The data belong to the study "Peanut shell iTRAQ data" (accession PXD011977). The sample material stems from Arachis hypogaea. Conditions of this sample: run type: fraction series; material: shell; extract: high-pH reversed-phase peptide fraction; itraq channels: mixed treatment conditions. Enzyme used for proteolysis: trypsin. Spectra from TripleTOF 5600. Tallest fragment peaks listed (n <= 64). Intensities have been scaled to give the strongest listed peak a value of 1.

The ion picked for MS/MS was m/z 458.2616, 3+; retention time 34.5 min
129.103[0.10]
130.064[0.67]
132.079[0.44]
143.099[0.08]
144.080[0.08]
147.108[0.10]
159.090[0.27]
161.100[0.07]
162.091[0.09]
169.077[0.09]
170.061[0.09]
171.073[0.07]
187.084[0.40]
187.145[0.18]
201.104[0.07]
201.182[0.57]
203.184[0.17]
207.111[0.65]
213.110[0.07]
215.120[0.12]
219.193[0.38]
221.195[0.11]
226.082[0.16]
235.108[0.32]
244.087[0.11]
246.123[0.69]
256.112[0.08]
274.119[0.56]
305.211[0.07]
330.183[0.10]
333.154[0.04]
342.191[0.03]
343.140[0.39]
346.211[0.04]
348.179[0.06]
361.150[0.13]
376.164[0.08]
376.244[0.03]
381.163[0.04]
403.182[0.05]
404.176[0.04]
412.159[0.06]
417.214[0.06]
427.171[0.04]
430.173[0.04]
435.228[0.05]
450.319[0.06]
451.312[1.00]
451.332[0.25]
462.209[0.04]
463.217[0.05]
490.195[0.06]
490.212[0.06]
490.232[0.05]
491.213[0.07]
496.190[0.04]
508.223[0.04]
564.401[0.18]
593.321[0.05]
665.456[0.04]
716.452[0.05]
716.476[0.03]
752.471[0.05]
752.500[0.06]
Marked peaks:
159.090 immonium W
246.123 a2
256.112 b2-H2O
274.119 b2
305.211 whole tag
333.154 a3
343.140 b3-H2O
361.150 b3
451.312 y1
490.212 b4-H2O
508.223 b4
564.401 y2
665.456 y3
752.471 y4
Candidates:
1) SWSFISTLK[iTRAQ8plex]: 0.99
Molecular formula: C58[13C]7H101N14[15N]O17 | Calculated mass: 1371.7705 Da | Share of listed intensity explained: 35% | Bond coverage: 7 of 8 | Residues the ladder does not order: S1-W2